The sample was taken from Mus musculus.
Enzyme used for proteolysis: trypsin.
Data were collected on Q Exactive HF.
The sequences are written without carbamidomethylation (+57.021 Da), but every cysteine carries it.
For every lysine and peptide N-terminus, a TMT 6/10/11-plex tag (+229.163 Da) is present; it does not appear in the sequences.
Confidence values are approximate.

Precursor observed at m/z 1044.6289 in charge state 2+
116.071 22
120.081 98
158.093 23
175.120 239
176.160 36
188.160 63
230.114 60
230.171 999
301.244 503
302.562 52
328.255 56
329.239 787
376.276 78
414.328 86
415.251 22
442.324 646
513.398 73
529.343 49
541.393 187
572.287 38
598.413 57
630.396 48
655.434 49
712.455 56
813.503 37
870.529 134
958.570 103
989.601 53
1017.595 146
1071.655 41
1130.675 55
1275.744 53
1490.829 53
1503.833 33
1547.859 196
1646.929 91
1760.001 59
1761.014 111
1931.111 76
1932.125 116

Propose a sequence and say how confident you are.
VLVGGGTGFIGTAVTQLLR 99%

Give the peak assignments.
120.081 [imm. F], 158.093 [y1-NH3], 175.120 [y1], 230.114 [TQ internal], 230.171 [cleaved tag], 301.244 [a1], 329.239 [b1], 414.328 [a2], 442.324 [b2], 513.398 [a3], 529.343 [y4], 541.393 [b3], 598.413 [b4], 630.396 [y5], 655.434 [b5], 712.455 [b6], 813.503 [b7], 870.529 [b8], 958.570 [y9], 989.601 [a9], 1017.595 [b9], 1071.655 [y10], 1130.675 [b10], 1275.744 [y12], 1490.829 [y15], 1547.859 [y16], 1646.929 [y17], 1760.001 [y18], 1761.014 [y18 iso1]

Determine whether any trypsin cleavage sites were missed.
No site was missed.

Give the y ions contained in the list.
y1, y4, y5, y9, y10, y12, y15, y16, y17 and y18.